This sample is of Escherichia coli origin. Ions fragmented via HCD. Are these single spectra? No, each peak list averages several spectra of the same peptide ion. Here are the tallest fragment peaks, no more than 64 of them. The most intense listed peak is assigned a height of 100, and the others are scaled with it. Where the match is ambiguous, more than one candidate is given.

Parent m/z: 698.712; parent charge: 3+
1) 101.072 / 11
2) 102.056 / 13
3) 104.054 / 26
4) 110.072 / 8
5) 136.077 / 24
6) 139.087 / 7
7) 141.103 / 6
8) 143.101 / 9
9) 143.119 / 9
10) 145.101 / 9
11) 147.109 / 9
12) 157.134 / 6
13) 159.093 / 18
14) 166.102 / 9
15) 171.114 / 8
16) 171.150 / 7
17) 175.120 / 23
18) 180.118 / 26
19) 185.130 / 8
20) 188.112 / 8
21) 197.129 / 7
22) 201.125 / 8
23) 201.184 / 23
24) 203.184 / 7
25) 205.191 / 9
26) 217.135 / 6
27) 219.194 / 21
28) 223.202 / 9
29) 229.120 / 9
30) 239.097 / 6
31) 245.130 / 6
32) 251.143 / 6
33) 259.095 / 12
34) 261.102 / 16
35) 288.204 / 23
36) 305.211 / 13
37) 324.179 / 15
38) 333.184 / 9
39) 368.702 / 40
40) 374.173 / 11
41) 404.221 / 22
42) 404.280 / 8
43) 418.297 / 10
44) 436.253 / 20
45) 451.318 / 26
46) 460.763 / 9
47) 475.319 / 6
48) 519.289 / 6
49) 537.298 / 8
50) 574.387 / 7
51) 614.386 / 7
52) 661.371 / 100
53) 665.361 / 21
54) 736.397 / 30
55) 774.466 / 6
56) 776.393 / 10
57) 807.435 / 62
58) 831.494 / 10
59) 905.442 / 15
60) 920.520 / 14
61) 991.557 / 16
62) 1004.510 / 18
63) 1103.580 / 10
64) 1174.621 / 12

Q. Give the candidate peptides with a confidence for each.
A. (+304.21)-MTQAAIAVVEDPFEIR - high

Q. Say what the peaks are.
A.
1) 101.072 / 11 immonium Q
2) 102.056 / 13 immonium E
3) 104.054 / 26 immonium M
4) 110.072 / 8 ?
5) 136.077 / 24 ?
6) 139.087 / 7 ?
7) 141.103 / 6 ?
8) 143.101 / 9 ?
9) 143.119 / 9 int AV-CO
10) 145.101 / 9 ?
11) 147.109 / 9 ?
12) 157.134 / 6 int AI-CO
13) 159.093 / 18 ?
14) 166.102 / 9 ?
15) 171.114 / 8 int AV
16) 171.150 / 7 ?
17) 175.120 / 23 y1+
18) 180.118 / 26 ?
19) 185.130 / 8 int AI
20) 188.112 / 8 ?
21) 197.129 / 7 ?
22) 201.125 / 8 int VE-CO
23) 201.184 / 23 ?
24) 203.184 / 7 ?
25) 205.191 / 9 ?
26) 217.135 / 6 int PF-CO
27) 219.194 / 21 ?
28) 223.202 / 9 ?
29) 229.120 / 9 int VE
30) 239.097 / 6 ?
31) 245.130 / 6 int PF
32) 251.143 / 6 ?
33) 259.095 / 12 ?
34) 261.102 / 16 ?
35) 288.204 / 23 y2+
36) 305.211 / 13 tag ion
37) 324.179 / 15 ?
38) 333.184 / 9 ?
39) 368.702 / 40 ?
40) 374.173 / 11 int PFE
41) 404.221 / 22 ?
42) 404.280 / 8 ?
43) 418.297 / 10 ?
44) 436.253 / 20 b1+
45) 451.318 / 26 ?
46) 460.763 / 9 ?
47) 475.319 / 6 ?
48) 519.289 / 6 b2-H2O+
49) 537.298 / 8 b2+
50) 574.387 / 7 ?
51) 614.386 / 7 ?
52) 661.371 / 100 y5+
53) 665.361 / 21 b3+
54) 736.397 / 30 b4+
55) 774.466 / 6 ?
56) 776.393 / 10 y6+
57) 807.435 / 62 b5+
58) 831.494 / 10 ?
59) 905.442 / 15 y7+
60) 920.520 / 14 b6+
61) 991.557 / 16 b7+
62) 1004.510 / 18 y8+
63) 1103.580 / 10 y9+
64) 1174.621 / 12 y10+

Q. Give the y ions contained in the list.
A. y1, y2, y5, y6, y7, y8, y9 and y10.